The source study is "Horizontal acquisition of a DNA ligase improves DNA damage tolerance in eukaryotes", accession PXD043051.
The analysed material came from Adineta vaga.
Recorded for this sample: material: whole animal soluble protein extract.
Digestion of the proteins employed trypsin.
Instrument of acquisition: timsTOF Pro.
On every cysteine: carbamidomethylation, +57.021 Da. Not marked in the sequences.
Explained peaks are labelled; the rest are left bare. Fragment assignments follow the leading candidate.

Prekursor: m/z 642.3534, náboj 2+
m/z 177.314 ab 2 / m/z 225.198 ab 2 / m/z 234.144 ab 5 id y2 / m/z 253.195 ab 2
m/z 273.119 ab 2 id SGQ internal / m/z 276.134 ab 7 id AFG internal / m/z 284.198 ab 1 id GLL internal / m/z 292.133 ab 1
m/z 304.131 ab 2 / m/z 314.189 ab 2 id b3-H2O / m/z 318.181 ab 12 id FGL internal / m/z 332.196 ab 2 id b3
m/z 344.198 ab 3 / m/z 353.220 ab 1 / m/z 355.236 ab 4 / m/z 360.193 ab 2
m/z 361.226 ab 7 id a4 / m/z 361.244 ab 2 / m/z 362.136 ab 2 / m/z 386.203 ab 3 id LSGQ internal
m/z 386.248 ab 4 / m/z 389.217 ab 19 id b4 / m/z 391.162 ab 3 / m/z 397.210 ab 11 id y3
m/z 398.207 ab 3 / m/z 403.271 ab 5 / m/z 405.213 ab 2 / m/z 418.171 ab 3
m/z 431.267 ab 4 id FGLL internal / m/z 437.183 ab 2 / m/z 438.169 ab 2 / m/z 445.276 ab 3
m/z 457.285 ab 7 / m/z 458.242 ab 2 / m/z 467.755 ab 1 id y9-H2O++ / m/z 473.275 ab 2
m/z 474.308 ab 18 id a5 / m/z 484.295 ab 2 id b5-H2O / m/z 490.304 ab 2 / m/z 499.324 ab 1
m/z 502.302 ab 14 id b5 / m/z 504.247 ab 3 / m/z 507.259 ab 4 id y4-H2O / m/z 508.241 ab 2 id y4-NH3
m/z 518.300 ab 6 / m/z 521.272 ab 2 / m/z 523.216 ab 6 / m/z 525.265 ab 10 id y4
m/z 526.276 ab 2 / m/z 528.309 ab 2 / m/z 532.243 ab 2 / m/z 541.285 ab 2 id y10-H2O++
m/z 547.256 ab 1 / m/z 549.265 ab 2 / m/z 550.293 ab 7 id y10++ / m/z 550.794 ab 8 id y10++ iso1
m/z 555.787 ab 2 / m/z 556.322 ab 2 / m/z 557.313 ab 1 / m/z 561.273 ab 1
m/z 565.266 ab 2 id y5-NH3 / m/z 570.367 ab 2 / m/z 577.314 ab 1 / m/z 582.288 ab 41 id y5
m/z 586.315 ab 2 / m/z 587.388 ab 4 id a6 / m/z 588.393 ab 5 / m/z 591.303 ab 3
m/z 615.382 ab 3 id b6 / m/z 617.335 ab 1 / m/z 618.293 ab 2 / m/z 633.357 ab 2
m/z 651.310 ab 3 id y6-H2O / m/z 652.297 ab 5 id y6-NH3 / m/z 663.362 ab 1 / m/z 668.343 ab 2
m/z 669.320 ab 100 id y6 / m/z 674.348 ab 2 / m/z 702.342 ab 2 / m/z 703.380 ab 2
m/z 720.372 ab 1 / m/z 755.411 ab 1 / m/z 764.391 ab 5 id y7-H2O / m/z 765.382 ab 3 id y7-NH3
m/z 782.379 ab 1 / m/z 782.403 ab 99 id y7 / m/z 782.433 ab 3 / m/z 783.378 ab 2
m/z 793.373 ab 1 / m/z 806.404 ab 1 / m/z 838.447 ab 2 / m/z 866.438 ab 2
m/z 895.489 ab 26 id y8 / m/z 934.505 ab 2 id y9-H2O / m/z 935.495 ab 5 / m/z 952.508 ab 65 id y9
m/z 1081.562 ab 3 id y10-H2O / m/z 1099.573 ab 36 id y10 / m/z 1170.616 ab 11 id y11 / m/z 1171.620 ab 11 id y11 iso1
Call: LAFGLLSGQYSK 99%
Modified residues: none | Molecular formula: C60H94N14O17 | Calculated mass: 1282.6921 Da | Explained intensity: 80% | Bonds covered: 10 of 11 | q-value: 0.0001 | Precursor neutral mass: 1282.692 Da | Stretches of unproven order: S11-K12